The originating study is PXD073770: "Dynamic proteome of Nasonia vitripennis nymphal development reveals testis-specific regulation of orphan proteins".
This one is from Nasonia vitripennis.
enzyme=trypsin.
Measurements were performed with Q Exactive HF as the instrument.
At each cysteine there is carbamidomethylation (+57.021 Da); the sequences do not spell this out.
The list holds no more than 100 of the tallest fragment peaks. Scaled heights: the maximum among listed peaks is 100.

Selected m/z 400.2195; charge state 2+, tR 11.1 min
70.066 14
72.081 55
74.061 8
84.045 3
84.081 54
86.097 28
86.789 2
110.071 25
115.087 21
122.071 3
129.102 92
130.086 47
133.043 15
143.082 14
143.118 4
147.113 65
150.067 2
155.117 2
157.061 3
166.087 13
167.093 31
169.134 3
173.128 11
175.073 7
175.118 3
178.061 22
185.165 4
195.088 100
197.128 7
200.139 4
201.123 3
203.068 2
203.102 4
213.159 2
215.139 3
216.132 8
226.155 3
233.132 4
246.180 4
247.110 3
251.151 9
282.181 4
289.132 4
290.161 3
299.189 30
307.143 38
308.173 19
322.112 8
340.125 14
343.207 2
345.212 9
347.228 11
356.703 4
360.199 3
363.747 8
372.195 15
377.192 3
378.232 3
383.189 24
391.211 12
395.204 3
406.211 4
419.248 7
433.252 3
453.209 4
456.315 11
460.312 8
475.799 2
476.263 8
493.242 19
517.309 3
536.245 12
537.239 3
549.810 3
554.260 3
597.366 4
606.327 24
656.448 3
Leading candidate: SDHITVK (prob. 99%)
Mods: none; Monoisotopic mass: 798.4236 Da; Backbone bonds with an ion: 6 of 6; Residues the ladder does not order: none
Annotation:
ion	m/z
immonium V	72.08
immonium T	74.06
immonium K-NH3	84.08
immonium L/I	86.10
immonium H	110.07
y1-H2O	129.10
y1-NH3	130.09
y1	147.11
a2	175.07
b2	203.07
y2	246.18
y5²⁺	299.19
b3-H2O	322.11
b3	340.13
y3	347.23
y6²⁺	356.70
p-H2O²⁺	391.21
b4	453.21
y4	460.31
b5-H2O	536.25
b5	554.26
y5	597.37
Further peaks fit a co-eluting peptide: GHLSVCK (2+), giving b2 195.09, y2 307.14, b3 308.17, b4 395.20, y3 406.21, y4 493.24, y5 606.33